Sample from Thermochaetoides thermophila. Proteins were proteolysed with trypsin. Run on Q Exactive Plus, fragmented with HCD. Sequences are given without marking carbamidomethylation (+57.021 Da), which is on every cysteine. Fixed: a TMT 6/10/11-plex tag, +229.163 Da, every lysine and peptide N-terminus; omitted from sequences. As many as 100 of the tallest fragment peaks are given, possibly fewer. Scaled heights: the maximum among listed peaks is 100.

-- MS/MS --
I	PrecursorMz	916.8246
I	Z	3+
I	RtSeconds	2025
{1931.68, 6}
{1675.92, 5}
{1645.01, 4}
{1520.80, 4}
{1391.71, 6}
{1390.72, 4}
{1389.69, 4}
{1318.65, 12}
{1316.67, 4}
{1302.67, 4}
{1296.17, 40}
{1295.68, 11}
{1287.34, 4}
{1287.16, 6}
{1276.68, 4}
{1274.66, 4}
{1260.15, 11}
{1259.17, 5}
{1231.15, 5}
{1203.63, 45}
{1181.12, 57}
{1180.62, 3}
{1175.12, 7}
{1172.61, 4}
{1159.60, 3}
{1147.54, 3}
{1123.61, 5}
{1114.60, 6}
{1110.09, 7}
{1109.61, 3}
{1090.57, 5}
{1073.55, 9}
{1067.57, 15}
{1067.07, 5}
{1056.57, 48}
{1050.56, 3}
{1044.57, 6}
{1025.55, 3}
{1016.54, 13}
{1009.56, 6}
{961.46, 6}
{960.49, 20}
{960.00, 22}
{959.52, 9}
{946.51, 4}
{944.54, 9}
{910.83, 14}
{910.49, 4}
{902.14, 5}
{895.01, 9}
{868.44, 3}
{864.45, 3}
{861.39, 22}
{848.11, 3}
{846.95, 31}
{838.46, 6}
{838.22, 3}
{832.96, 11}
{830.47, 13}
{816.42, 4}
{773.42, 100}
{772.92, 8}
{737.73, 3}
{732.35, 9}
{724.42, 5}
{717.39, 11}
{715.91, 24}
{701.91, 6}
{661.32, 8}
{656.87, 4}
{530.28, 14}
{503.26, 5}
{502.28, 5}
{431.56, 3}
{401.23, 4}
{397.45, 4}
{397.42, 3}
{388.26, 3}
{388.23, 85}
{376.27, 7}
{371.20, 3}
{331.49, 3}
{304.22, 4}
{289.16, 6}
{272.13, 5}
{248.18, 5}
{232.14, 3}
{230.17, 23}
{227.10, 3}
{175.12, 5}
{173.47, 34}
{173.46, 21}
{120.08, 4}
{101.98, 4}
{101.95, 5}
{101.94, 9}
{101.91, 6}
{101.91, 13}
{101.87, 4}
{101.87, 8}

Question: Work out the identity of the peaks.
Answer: 120.08 = immonium F, 175.12 = y1+, 227.10 = int(PE), 230.17 = cleaved tag, 232.14 = y2+, 272.13 = y3-NH3+, 289.16 = y3+, 371.20 = y4-NH3+, 388.23 = y4+, 401.23 = b2+, 502.28 = a3+, 503.26 = y5+, 530.28 = b3+, 661.32 = b4+, 715.91 = b9++, 717.39 = y7+, 732.35 = b5+, 773.42 = b10++, 830.47 = y8+, 838.46 = y13++, 846.95 = b11++, 861.39 = b6+, 895.01 = y14++, 910.83 = precursor-H2O+++, 944.54 = y15++, 959.52 = y9+, 960.00 = b13++, 1016.54 = b14++, 1044.57 = y17++, 1056.57 = y10+, 1067.07 = b15++, 1073.55 = b8+, 1110.09 = y18++, 1114.60 = b16-H2O++, 1123.61 = b16++, 1172.61 = b17-NH3++, 1181.12 = b17++, 1203.63 = y11+, 1259.17 = b19++, 1318.65 = y12+, 1675.92 = y13+

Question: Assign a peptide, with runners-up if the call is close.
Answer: GNEMAEVLKDFPELTIDVGGR, probability 99%

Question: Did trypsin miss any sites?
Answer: The sequence shows 1: after K9.

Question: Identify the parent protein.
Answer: V-type proton ATPase catalytic subunit A (CTHT_0027860, G0S792, Chaetomium thermophilum), residues 479 to 499.

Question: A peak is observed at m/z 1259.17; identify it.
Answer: The ion observed at m/z 1259.17 is b19++. It represents the first 19 residues (GNEMAEVLKDFPELTIDVG), charge 2+.

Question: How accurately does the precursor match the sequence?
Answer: Using the theoretical m/z of 916.8263, one obtains an error of -1.8 ppm.